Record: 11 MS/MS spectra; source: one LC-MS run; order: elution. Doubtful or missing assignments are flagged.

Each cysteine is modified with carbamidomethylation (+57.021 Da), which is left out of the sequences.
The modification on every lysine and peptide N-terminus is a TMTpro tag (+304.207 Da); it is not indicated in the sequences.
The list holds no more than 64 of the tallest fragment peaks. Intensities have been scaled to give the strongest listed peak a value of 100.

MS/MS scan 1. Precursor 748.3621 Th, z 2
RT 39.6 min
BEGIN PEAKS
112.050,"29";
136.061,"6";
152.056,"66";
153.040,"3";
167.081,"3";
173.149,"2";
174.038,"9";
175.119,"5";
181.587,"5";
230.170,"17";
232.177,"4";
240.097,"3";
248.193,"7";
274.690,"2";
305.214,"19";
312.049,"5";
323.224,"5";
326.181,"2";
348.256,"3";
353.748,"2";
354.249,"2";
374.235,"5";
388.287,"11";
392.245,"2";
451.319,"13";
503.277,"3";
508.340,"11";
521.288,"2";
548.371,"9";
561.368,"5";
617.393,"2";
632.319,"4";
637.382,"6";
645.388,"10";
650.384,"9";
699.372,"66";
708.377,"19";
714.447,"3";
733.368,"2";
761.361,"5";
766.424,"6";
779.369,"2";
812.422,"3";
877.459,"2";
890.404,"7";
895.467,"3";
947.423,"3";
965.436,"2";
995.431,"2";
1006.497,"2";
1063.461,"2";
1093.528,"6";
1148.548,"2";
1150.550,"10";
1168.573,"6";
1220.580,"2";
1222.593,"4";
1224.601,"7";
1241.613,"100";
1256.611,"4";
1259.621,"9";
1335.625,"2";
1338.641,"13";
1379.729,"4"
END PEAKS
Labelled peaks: 451.32 is y1 | 637.38 is y3 | 766.42 is y4 | 895.47 is y5 | 877.46 is y5-H2O | 1006.50 is y6-H2O | 503.28 is b2-H3PO4 | 632.32 is b3-H3PO4 | 761.36 is b4-H3PO4 | 947.42 is b6-H3PO4 | 699.37 is precursor-H3PO4++ | 305.21 is intact tag
Peptide call: S[+79.9663]EEEGEK (prob. 80%); else S[+79.9663]EEEEGK (prob. 5%)
The peaks leave doubt about the order of one residue pair.

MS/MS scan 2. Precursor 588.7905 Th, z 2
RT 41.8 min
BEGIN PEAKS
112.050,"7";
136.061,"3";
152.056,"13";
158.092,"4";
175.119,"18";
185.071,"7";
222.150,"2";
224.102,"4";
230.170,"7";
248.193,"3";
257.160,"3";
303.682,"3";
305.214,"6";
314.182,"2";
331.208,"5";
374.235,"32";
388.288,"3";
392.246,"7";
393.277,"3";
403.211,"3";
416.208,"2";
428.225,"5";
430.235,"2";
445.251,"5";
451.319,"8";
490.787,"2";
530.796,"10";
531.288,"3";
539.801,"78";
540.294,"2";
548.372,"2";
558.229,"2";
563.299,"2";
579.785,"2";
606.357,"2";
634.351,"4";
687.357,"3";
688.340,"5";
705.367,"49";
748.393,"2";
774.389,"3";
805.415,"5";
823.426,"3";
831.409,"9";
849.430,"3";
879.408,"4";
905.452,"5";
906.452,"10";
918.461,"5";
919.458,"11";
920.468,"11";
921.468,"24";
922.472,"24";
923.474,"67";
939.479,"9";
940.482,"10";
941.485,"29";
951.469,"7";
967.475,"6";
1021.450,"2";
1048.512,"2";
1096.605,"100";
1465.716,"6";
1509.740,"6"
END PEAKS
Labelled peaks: 175.12 is y1 | 331.21 is y3 | 445.25 is y4 | 705.37 is y6 | 158.09 is y1-NH3 | 257.16 is y2-NH3 | 314.18 is y3-NH3 | 428.23 is y4-NH3 | 688.34 is y6-NH3 | 634.35 is b3-H3PO4 | 748.39 is b4-H3PO4 | 805.42 is b5-H3PO4 | 539.80 is precursor-H3PO4++ | 579.79 is precursor-H2O++ | 305.21 is intact tag
Peptide call: S[+79.9663]PYNGVR (prob. 95%)
Precursor error: +0.3 ppm; Explained intensity: 28%; Bond coverage: 4 of 6; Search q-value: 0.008

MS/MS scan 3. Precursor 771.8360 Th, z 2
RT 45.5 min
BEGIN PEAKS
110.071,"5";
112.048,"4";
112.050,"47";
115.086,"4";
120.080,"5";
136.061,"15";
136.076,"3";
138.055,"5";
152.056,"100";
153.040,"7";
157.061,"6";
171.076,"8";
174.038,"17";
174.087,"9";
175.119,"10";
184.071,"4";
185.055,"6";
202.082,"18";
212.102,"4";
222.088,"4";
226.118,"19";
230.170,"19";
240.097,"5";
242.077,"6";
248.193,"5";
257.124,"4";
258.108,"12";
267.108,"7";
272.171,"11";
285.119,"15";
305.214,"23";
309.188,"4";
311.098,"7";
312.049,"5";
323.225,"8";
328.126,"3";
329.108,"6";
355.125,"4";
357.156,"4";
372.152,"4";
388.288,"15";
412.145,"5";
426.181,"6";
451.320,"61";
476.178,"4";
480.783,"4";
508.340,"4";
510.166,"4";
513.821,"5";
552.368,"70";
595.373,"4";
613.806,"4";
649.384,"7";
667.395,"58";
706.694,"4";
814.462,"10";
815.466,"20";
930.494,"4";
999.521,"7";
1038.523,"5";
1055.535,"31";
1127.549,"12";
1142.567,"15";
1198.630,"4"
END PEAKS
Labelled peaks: -
Peptide call: unknown

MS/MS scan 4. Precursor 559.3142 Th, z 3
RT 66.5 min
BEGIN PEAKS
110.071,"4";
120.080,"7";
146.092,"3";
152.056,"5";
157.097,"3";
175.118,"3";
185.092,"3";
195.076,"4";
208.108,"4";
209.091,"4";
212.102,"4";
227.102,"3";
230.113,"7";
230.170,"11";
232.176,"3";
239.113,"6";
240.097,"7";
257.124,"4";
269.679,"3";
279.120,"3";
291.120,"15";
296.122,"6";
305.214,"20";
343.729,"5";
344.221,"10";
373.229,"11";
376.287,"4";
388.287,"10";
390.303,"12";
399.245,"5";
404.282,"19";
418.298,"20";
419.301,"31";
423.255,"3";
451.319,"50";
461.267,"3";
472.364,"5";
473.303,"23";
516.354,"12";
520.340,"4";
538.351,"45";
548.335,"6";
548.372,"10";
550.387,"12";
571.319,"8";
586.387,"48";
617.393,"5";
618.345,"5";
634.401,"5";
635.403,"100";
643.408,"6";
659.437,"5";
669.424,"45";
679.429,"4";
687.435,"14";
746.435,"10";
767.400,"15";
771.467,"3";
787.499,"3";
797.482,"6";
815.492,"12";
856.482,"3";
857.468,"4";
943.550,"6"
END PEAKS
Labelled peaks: 451.32 is y1 | 538.35 is y2 | 269.68 is y2++ | 635.40 is y3 | 404.28 is b1 | 520.34 is y2-H2O | 617.39 is y3-H2O | 746.44 is y4-NH3 | 373.23 is y4-H2O++ | 473.30 is b2-H3PO4 | 586.39 is b3-H3PO4 | 687.44 is b4-H3PO4 | 767.40 is b4-H2O | 815.49 is b5-H3PO4 | 943.55 is b6-H3PO4 | 376.29 is a1 | 157.10 is int. PS-CO | 185.09 is int. PS | 212.10 is int. TQ-H2O | 230.11 is int. TQ | 257.12 is int. QQ | 305.21 is intact tag
Peptide call: VS[+79.9663]ITQQPSK (prob. 99%)
Precursor error: +0.3 ppm; Explained intensity: 55%; Bond coverage: 4 of 8; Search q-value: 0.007

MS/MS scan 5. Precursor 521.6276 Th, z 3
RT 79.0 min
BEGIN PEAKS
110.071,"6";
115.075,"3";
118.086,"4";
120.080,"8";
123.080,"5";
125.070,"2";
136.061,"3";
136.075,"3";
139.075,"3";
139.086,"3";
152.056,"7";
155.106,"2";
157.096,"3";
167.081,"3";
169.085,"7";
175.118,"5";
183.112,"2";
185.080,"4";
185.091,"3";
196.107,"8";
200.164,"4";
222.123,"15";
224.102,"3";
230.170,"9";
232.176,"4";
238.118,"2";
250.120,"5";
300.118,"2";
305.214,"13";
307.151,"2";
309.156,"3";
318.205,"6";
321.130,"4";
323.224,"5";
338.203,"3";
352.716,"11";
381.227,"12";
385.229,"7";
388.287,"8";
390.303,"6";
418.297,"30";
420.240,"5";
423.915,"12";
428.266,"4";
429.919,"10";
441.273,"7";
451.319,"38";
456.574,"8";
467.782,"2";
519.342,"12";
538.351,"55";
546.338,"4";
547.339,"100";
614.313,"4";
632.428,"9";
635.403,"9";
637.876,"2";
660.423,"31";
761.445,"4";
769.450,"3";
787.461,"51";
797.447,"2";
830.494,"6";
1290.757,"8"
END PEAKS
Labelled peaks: 451.32 is y1 | 538.35 is y2 | 635.40 is y3 | 318.21 is y3++ | 418.30 is b1 | 547.34 is b2 | 660.42 is b3 | 352.72 is y4-H3PO4++ | 830.49 is b5-H3PO4 | 390.30 is a1 | 519.34 is a2 | 632.43 is a3 | 157.10 is int. PS-CO | 167.08 is int. PS-H2O | 185.09 is int. PS | 305.21 is intact tag
Peptide call: LEITS[+79.9663]PSK (prob. 75%)

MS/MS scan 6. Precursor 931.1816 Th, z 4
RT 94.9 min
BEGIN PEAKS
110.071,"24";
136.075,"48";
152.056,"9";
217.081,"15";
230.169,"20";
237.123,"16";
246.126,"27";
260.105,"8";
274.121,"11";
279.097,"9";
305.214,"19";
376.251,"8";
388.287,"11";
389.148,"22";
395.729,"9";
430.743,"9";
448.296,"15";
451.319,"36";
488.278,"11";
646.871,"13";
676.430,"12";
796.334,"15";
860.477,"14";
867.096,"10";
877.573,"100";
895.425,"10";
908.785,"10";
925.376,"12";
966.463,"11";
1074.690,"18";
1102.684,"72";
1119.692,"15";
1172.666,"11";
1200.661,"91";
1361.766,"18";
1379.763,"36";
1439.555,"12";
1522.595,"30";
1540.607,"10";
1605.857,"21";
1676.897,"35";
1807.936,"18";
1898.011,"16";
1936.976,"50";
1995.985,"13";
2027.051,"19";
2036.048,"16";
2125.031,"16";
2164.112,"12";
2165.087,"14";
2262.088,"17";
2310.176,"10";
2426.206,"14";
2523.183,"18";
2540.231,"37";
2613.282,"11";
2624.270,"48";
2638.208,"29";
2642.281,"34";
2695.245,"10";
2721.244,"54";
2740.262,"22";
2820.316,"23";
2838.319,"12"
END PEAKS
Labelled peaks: -
Peptide call: unassigned

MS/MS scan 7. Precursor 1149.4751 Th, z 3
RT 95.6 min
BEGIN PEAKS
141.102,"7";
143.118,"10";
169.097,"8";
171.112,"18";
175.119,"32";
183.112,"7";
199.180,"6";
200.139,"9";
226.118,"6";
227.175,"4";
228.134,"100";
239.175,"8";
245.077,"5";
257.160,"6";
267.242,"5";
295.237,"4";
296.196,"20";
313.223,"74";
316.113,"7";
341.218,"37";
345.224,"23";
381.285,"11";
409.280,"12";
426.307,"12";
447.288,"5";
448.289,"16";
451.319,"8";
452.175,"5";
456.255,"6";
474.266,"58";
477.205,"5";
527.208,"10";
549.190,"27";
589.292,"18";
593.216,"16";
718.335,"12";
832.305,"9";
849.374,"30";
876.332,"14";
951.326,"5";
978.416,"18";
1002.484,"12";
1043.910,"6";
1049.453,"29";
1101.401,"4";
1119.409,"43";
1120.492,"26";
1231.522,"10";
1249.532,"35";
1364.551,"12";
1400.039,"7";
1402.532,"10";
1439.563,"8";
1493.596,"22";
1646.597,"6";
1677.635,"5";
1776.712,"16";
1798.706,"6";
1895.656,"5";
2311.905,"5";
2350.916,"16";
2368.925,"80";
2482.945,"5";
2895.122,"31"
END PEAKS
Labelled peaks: -
Peptide call: no reliable match

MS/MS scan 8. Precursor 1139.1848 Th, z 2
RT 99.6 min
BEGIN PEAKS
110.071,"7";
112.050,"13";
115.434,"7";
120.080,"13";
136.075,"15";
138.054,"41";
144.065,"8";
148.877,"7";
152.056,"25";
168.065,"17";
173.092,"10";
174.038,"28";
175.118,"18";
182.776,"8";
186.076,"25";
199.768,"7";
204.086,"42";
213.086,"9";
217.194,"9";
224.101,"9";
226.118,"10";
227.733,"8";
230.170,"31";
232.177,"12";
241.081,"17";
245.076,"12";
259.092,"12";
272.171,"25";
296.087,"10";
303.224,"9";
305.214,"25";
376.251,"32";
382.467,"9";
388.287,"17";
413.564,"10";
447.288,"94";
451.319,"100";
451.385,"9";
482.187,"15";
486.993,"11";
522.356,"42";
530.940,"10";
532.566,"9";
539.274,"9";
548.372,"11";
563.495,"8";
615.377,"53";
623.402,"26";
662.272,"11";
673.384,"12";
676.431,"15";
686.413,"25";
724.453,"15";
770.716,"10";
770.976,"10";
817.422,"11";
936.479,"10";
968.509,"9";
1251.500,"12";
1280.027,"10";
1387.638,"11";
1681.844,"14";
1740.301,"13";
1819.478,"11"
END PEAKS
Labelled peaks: -
Peptide call: unknown

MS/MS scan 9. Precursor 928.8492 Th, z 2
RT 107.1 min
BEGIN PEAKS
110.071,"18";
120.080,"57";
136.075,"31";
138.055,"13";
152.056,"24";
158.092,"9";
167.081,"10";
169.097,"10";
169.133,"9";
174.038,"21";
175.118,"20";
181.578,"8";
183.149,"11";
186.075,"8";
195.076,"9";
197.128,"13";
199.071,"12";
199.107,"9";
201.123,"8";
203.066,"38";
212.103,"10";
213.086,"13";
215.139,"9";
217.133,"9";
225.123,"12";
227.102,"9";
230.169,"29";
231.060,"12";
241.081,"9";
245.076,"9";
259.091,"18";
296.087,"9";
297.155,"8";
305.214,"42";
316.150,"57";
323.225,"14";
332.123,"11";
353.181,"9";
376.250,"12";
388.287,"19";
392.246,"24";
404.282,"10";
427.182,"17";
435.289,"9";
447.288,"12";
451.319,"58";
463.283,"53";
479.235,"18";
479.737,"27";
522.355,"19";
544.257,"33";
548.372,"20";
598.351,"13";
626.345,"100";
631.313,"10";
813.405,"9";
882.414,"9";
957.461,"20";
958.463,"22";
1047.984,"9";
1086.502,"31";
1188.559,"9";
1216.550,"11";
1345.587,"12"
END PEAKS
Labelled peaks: -
Peptide call: no peptide assigned

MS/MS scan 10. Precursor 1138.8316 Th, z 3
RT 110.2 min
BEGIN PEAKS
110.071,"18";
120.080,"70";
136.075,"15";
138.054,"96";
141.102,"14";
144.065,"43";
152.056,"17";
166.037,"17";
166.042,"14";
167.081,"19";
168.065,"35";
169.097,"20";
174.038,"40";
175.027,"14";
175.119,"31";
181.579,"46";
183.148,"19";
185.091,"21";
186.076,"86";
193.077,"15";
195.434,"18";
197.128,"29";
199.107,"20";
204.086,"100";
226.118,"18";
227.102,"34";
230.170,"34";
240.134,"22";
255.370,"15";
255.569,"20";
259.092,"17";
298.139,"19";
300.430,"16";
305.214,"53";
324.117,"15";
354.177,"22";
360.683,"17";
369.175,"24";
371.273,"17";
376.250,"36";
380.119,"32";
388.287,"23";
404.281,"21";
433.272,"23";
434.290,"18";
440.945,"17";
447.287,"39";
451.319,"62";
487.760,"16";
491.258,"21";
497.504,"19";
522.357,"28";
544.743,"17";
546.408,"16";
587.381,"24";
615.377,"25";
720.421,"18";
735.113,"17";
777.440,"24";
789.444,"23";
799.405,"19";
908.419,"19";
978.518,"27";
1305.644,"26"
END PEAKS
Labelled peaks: -
Peptide call: unassigned

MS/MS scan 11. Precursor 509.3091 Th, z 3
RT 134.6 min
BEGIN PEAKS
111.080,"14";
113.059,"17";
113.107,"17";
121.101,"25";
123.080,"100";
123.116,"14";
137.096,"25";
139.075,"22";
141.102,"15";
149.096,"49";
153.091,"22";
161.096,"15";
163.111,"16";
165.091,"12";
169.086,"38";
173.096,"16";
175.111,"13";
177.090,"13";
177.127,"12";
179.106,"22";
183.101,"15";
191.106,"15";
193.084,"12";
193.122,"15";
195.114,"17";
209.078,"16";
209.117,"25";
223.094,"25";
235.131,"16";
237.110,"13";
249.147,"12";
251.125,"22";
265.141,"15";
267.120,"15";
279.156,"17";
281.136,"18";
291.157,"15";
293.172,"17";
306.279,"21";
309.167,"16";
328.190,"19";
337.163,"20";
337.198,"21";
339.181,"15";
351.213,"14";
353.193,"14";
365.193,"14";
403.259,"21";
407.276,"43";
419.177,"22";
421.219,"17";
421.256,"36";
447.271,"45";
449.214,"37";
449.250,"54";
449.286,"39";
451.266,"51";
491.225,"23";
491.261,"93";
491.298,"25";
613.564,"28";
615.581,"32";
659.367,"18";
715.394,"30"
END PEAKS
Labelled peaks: -
Peptide call: none found

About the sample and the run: Sample organism: Mus musculus. Sample details: material: chondrocytes; extract: phosphopeptide enriched (Fe-NTA); fraction: 01. Digestion: trypsin. Instrument = Orbitrap Fusion Lumos.